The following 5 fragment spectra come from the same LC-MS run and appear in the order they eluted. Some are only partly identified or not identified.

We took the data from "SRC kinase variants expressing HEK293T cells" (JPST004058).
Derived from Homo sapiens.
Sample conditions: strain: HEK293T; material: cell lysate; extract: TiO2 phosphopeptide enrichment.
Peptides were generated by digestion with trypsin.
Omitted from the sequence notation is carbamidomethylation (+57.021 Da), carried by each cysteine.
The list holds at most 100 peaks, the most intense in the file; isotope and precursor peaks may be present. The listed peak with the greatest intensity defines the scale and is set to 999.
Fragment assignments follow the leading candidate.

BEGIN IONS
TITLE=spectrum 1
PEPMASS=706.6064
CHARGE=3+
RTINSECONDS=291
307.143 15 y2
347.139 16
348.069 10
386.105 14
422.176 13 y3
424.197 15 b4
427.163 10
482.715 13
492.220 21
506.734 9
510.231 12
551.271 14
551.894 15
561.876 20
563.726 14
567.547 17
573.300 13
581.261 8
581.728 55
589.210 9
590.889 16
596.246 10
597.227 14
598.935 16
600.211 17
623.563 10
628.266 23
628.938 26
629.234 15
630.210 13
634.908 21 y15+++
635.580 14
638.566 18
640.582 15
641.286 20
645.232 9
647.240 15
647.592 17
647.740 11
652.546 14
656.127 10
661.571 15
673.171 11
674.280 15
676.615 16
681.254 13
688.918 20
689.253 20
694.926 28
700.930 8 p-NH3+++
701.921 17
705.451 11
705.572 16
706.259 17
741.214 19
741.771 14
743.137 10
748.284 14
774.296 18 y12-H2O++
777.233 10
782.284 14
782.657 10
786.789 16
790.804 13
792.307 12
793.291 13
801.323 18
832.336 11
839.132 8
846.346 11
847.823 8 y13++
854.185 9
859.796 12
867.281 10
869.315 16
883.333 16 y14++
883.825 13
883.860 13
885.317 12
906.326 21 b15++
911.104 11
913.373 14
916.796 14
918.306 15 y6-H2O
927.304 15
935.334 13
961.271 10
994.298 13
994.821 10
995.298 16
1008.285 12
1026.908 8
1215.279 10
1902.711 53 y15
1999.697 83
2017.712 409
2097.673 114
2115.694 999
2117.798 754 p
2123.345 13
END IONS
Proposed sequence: SQHAEEQSNNGRY(+79.97)DDCK (55%); or SQHAEEQS(+79.97)NNGRYDDCK (35%)
Protein's organism: Homo sapiens; Precursor neutral mass: 2116.797 Da

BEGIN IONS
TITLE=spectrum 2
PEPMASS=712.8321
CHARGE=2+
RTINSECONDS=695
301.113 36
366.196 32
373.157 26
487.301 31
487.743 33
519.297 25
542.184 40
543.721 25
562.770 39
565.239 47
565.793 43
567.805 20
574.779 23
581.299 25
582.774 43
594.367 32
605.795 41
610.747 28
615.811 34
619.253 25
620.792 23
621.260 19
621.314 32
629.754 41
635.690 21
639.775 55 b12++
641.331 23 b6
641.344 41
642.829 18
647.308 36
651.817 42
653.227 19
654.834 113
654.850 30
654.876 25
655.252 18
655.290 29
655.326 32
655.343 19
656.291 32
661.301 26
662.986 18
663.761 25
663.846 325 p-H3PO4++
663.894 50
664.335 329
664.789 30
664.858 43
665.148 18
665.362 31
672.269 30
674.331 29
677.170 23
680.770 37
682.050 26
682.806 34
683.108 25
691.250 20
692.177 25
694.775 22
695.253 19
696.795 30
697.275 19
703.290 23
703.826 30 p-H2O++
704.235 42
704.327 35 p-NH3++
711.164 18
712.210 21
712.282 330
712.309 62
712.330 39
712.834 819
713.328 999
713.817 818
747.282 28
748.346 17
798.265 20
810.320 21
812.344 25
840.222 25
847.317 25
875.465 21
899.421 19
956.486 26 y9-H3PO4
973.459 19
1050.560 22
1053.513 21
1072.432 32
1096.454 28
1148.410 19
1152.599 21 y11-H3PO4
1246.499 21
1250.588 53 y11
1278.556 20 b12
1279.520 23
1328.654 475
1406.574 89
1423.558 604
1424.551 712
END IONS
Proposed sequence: SSPVNRPSS(+79.97)ATNK (45%); or SSPVNRPS(+79.97)SATNK (30%); or SSPVNRPSSAT(+79.97)NK (15%)
Protein's organism: Homo sapiens; Precursor neutral mass: 1423.650 Da

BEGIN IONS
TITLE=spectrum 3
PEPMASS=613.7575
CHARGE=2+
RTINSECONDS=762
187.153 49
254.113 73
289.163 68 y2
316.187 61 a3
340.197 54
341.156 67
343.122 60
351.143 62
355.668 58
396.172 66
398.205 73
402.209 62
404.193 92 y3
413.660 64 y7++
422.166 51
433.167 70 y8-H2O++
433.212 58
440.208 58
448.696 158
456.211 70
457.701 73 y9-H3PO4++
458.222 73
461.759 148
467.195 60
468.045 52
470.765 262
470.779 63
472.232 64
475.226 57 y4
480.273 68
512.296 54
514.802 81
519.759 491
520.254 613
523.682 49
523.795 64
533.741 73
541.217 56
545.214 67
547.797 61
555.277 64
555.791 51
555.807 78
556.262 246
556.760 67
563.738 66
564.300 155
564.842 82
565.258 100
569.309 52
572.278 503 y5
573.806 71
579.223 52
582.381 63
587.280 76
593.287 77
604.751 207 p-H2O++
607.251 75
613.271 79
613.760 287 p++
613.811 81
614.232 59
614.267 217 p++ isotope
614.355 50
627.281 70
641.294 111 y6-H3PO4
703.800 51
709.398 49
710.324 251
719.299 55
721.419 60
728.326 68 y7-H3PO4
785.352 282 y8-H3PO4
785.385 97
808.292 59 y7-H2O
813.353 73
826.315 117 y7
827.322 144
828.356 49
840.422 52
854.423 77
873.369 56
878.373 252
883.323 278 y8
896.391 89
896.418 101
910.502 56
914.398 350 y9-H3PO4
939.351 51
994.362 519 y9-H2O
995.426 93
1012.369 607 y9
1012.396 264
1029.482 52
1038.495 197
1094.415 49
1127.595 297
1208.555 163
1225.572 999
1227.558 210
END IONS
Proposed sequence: TIEGSS(+79.97)PADNR (90%); or TIEGS(+79.97)SPADNR (10%)
Protein's organism: Homo sapiens; Precursor neutral mass: 1225.500 Da

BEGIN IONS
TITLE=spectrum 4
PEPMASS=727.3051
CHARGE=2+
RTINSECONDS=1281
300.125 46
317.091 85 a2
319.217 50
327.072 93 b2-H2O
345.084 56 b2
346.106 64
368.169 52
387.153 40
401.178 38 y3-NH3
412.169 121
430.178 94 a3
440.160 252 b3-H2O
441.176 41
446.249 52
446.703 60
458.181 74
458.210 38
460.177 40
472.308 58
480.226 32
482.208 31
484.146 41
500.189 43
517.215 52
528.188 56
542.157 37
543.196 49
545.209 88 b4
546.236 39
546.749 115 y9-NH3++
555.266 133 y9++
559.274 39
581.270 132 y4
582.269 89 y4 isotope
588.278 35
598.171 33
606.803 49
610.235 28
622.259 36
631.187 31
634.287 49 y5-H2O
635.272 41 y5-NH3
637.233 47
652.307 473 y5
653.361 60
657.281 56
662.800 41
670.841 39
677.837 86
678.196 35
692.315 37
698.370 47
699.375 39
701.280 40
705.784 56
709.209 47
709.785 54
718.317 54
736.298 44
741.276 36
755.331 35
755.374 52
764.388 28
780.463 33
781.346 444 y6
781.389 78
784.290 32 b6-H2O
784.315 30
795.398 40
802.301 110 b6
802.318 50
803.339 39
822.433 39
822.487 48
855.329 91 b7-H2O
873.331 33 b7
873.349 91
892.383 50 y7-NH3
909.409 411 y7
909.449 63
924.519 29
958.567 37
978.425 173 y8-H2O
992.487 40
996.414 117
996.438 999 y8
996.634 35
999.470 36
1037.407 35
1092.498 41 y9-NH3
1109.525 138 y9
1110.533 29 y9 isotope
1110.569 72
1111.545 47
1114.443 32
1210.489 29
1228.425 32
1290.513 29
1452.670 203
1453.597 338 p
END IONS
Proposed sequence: Y(+79.97)TISQEAYDQR (99%)
Protein's organism: Homo sapiens; Precursor neutral mass: 1452.596 Da

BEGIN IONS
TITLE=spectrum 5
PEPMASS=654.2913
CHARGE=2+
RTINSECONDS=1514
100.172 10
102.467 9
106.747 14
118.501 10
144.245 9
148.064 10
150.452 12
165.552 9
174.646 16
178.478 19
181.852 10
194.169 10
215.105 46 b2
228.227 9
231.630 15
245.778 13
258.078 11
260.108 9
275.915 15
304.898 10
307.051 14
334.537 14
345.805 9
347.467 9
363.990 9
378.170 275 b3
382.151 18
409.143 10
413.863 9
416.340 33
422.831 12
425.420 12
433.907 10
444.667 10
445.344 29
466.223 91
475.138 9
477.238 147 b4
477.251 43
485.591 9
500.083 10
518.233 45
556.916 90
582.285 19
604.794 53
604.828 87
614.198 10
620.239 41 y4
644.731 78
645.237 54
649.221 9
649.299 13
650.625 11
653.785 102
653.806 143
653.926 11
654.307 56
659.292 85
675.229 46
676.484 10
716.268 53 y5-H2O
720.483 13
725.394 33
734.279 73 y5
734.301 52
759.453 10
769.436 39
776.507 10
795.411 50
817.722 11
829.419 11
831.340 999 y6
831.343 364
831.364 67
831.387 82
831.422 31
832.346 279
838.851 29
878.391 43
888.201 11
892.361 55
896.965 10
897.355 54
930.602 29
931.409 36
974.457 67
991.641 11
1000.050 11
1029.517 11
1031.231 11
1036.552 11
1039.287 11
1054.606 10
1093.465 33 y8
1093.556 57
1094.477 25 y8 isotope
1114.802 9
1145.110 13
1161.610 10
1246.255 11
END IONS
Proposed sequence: DVYVPNTTY(+79.97)R (95%)
Protein's organism: Homo sapiens; Precursor neutral mass: 1306.568 Da